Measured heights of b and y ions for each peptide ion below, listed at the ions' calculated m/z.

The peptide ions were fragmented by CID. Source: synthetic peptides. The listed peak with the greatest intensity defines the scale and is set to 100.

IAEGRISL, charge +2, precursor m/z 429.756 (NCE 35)
  [132.102,2] = y1
  [185.128,39] = b2
  [219.134,8] = y2
  [314.171,8] = b3
  [332.218,4] = y3
  [337.695,5] = y6++
  [364.208,14] = b7++
  [373.214,8] = y7++
  [488.319,1] = y4
  [527.294,3] = b5
  [545.341,25] = y5
  [640.378,10] = b6
  [674.383,100] = y6
  [727.410,10] = b7
  [745.420,23] = y7

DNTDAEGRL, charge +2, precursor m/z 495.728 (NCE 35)
  [230.077,47] = b2
  [237.637,3] = y4++
  [288.203,9] = y2
  [331.125,26] = b3
  [345.224,85] = y3
  [381.193,12] = y7++
  [430.181,47] = b8++
  [438.215,12] = y8++
  [446.152,44] = b4
  [474.267,100] = y4
  [517.189,24] = b5
  [545.304,85] = y5
  [646.231,26] = b6
  [660.331,79] = y6
  [761.379,82] = y7
  [859.354,29] = b8

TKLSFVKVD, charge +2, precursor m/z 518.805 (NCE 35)
  [230.150,35] = b2
  [233.113,10] = y2
  [338.705,1] = b6++
  [343.234,22] = b3
  [361.208,16] = y3
  [402.753,6] = b7++
  [404.234,1] = y7++
  [430.266,12] = b4
  [452.287,55] = b8++
  [460.277,16] = y4
  [468.282,12] = y8++
  [577.334,8] = b5
  [607.345,14] = y5
  [676.403,20] = b6
  [694.377,54] = y6
  [804.498,21] = b7
  [807.461,100] = y7
  [903.566,2] = b8

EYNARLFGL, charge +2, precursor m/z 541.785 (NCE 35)
  [189.123,100] = y2
  [317.651,5] = b5++
  [336.192,43] = y3
  [338.711,8] = y6++
  [395.732,3] = y7++
  [447.727,8] = b7++
  [449.276,41] = y4
  [476.238,54] = b8++
  [477.264,14] = y8++
  [605.377,68] = y5
  [634.294,5] = b5
  [676.414,32] = y6
  [747.378,24] = b6
  [790.457,24] = y7
  [894.447,62] = b7
  [951.468,5] = b8

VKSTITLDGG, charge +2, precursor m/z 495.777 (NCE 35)
  [228.171,11] = b2
  [248.088,20] = y3
  [315.203,6] = b3
  [361.172,13] = y4
  [372.237,5] = b7++
  [416.250,12] = b4
  [429.750,26] = b8++
  [446.243,18] = y9++
  [458.261,28] = b9++
  [462.219,100] = y5
  [529.334,97] = b5
  [575.304,12] = y6
  [630.382,39] = b6
  [676.351,5] = y7
  [743.466,50] = b7
  [763.383,24] = y8
  [858.493,30] = b8
  [891.478,5] = y9

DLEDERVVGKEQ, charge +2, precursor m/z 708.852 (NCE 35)
  [229.118,3] = b2
  [276.119,3] = y2
  [358.161,2] = b3
  [404.214,7] = y3
  [408.240,3] = y7++
  [461.235,27] = y4
  [473.188,44] = b4
  [507.249,2] = b9++
  [530.275,7] = y9++
  [560.304,13] = y5
  [571.296,5] = b10++
  [594.796,18] = y10++
  [602.230,4] = b5
  [635.817,100] = b11++
  [651.338,64] = y11++
  [659.372,8] = y6
  [758.332,10] = b6
  [815.473,11] = y7
  [857.400,15] = b7
  [944.516,16] = y8
  [956.468,71] = b8
  [1013.490,19] = b9
  [1059.543,6] = y9
  [1141.585,45] = b10
  [1188.585,4] = y10
  [1270.627,8] = b11

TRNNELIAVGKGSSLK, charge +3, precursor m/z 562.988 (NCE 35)
  [186.603,3] = b3++
  [243.625,2] = b4++
  [258.156,2] = b2
  [260.197,2] = y2
  [308.146,6] = b5++
  [310.192,4] = y6++
  [338.703,12] = y7++
  [347.229,7] = y3
  [364.688,9] = b6++
  [372.199,2] = b3
  [388.237,18] = y8++
  [421.230,12] = b7++
  [423.756,24] = y9++
  [434.261,9] = y4
  [456.749,12] = b8++
  [480.298,19] = y10++
  [486.242,7] = b4
  [491.282,35] = y5
  [506.283,5] = b9++
  [534.793,5] = b10++
  [536.840,14] = y11++
  [598.841,3] = b11++
  [601.361,4] = y12++
  [615.284,32] = b5
  [619.377,17] = y6
  [627.352,4] = b12++
  [658.383,11] = y13++
  [670.868,3] = b13++
  [676.399,100] = y7
  [714.384,6] = b14++
  [715.404,8] = y14++
  [728.369,68] = b6
  [770.926,7] = b15++
  [775.467,46] = y8
  [841.453,42] = b7
  [846.504,59] = y9
  [912.490,47] = b8
  [959.588,14] = y10
  [1011.558,29] = b9
  [1068.580,6] = b10

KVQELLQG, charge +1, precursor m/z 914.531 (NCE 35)
  [317.182,2] = y3
  [356.229,6] = b3
  [485.272,6] = b4
  [598.356,34] = b5
  [687.367,12] = y6
  [711.440,100] = b6
  [786.436,2] = y7
  [839.499,89] = b7

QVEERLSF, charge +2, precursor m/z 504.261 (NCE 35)
  [166.086,28] = y1
  [253.118,14] = y2
  [357.177,8] = b3
  [366.202,3] = y3
  [390.698,6] = y6++
  [421.722,39] = b7++
  [440.232,6] = y7++
  [486.219,100] = b4
  [522.303,14] = y4
  [651.346,8] = y5
  [780.389,8] = y6
  [842.437,14] = b7
  [879.457,3] = y7